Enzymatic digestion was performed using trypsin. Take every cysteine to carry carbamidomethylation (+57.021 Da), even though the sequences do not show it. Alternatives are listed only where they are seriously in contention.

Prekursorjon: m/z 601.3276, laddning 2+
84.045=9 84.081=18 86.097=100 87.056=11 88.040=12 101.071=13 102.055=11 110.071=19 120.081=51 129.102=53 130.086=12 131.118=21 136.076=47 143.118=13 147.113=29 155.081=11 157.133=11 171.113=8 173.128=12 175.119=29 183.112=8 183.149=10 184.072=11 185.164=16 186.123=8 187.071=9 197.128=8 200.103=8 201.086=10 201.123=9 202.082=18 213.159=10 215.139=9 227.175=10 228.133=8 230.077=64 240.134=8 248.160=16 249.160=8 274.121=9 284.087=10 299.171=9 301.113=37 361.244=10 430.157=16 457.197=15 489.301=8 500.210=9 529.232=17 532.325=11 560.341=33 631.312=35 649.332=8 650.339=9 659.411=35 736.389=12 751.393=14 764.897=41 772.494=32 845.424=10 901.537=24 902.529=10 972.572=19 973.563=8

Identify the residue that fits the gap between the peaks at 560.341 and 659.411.
Observed 99.070, residue mass 99.068, matched to valine (V).

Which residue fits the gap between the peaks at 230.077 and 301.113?
Between the peaks lies a gap of 71.036, matching alanine (A), for which the residue mass is 71.037.

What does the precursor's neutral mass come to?
Neutral mass = 2 × (m/z − 1.00728) = 1200.641 Da.

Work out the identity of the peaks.
y1 147.11 | y2 248.16 | y3 361.24 | y4 489.30 | y5 560.34 | y6 659.41 | y7 772.49 | y8 901.54 | y9 972.57 | b2 230.08 | b3 301.11 | b4 430.16 | y1-H2O 129.10 | y1-NH3 130.09 | b3-NH3 284.09 | a1 87.06 | a2 202.08 | int(VA-CO) 143.12 | int(VA) 171.11 | int(LV-CO) 185.16 | int(DA) 187.07 | int(IT-H2O) 197.13 | int(AQ) 200.10 | int(AE) 201.09 | int(LV) 213.16 | int(IT) 215.14 | int(VAQ) 299.17 | imm(E-H2O) 84.05 | imm(K-NH3) 84.08 | imm(L/I) 86.10 | imm(D) 88.04 | imm(Q) 101.07 | imm(E) 102.06

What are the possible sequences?
NDAELVAQITK (confidence 99%)

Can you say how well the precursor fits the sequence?
Theoretical m/z 601.3248; mass error +4.7 ppm.